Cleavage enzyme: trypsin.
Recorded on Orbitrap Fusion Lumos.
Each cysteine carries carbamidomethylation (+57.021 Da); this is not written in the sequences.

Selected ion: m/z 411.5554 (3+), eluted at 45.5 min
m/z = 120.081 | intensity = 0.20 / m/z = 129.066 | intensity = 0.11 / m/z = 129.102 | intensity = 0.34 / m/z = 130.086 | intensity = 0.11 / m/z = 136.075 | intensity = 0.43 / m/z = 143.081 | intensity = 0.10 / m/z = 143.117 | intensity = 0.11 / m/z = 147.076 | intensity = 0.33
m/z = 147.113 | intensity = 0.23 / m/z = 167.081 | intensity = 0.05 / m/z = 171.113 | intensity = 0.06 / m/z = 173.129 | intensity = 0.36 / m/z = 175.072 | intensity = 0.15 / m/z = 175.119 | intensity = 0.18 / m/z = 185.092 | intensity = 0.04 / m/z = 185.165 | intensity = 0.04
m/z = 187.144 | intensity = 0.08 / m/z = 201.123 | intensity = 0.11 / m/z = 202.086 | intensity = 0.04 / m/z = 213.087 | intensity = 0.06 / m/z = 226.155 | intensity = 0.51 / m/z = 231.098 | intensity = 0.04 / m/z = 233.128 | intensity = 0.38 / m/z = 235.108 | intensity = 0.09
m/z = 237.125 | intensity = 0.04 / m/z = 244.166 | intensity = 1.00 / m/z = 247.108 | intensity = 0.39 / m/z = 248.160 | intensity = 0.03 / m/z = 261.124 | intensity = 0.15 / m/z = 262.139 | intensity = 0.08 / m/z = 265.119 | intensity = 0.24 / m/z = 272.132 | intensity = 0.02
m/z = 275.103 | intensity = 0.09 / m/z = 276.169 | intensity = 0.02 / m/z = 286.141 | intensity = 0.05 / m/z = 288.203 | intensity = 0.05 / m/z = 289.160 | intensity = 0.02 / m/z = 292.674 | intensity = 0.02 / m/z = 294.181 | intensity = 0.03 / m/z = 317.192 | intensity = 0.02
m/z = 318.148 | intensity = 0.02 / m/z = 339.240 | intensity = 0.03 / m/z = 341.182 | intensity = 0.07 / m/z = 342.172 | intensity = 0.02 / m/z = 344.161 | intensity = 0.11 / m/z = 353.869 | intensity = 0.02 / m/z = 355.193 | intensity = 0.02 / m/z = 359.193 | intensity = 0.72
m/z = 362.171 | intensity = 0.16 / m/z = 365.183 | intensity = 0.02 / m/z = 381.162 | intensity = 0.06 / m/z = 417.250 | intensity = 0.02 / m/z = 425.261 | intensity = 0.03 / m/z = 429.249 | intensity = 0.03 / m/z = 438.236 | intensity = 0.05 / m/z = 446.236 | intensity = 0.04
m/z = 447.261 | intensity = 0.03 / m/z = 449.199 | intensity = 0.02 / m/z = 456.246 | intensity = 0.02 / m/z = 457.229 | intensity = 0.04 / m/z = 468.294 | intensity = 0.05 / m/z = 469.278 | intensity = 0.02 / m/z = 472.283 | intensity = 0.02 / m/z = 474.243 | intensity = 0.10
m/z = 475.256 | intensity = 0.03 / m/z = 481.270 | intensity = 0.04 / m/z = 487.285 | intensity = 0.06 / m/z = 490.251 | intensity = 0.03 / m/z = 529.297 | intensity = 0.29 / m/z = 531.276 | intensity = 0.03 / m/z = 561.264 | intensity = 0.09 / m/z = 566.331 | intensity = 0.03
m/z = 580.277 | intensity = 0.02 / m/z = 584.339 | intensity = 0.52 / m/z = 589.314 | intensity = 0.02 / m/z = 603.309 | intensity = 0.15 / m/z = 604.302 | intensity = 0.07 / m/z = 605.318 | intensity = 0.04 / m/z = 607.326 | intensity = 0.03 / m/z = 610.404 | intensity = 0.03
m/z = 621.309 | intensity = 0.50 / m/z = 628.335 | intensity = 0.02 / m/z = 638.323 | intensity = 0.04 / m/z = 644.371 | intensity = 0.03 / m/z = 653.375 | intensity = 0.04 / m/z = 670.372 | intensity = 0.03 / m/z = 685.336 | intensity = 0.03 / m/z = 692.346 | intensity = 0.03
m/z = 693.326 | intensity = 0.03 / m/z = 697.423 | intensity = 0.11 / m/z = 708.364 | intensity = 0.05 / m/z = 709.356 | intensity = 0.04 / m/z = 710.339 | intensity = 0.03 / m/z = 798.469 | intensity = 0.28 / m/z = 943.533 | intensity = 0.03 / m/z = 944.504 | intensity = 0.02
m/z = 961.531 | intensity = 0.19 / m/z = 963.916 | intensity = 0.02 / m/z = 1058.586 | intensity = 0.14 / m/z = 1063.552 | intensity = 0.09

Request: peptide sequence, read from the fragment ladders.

The precursor ion at m/z 411.5554 carries charge 3+, so its neutral mass is 1231.644 Da.

y series, reading in from the C-terminus, initial value water plus a proton (19.018):
y1 147.113: +128.095 = K
y2 262.139: +115.026 = D
y3 359.193: +97.054 = P
y4 487.285: +128.092 = K
y5 584.339: +97.054 = P
y6 697.423: +113.084 = L/I
y7 798.469: +101.046 = T
y8 961.531: +163.062 = Y
y9 1058.586: +97.055 = P
What remains between the final y ion and the whole peptide (MH+)? 174.07 = tentatively S + S

The steps fix <174.07>PYTLPKPDK, where a mass stands for residues that they leave open. Leu and Ile weigh the same, so both are written L.

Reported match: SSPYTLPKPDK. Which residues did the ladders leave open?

SS weighs 174.064, for the gap of 174.07.
Whole peptide: calculated 1231.645 Da, measured 1231.644.

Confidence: 0.99
Ions assigned: 129.102 y1-H2O, 130.086 y1-NH3, 136.075 imm(Y), 147.076 a2, 147.113 y1, 175.072 b2, 262.139 y2, 292.674 y5++, 339.240 int(LPK), 341.182 y3-H2O, 344.161 int(PYT-H2O), 359.193 y3, 362.171 int(PYT), 438.236 int(PKPD), 449.199 int(SPYT), 469.278 y4-H2O, 475.256 int(PYTL), 481.270 y8++, 487.285 y4, 566.331 y5-H2O, 584.339 y5, 697.423 y6, 798.469 y7, 944.504 y8-NH3, 961.531 y8, 1058.586 y9